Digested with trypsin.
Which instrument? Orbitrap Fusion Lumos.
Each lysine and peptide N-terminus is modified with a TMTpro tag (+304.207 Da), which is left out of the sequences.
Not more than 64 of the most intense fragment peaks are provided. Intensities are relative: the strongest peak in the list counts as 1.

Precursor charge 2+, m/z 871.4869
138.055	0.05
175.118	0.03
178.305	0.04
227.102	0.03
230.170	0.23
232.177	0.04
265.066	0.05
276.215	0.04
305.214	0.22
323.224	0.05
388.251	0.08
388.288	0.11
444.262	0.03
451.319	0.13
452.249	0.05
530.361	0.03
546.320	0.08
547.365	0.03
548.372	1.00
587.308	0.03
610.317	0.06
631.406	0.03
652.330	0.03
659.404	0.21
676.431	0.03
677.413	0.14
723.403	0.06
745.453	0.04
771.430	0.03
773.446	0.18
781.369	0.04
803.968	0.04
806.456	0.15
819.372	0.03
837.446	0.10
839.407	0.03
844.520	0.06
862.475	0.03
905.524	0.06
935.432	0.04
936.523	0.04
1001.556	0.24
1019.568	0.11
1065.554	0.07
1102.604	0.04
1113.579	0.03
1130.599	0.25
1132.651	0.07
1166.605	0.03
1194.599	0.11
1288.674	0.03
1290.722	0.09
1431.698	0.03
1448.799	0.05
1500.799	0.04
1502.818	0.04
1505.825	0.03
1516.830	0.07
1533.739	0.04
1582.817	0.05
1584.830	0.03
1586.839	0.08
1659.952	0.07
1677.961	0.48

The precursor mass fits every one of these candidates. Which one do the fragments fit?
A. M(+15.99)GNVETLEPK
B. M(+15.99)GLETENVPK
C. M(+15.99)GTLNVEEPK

Result: C, M(+15.99)GTLNVEEPK. For the b and y ions, the match counts are 7 for A, 5 for B and 14 for C.

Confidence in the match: confident
Annotation: [(227.102, "internal EP"), (305.214, "tag ion"), (444.262, "y5-H2O++"), (451.319, "y1"), (452.249, "b1"), (530.361, "y2-H2O"), (546.320, "b3-CH4SO"), (548.372, "y2"), (610.317, "b3"), (659.404, "y3-H2O"), (677.413, "y3"), (723.403, "b4"), (773.446, "b5-CH4SO"), (806.456, "y4"), (837.446, "b5"), (862.475, "precursor-H2O++"), (905.524, "y5"), (1001.556, "y6-H2O"), (1019.568, "y6"), (1065.554, "b7"), (1130.599, "b8-CH4SO"), (1132.651, "y7"), (1166.605, "a8"), (1194.599, "b8"), (1290.722, "y9")]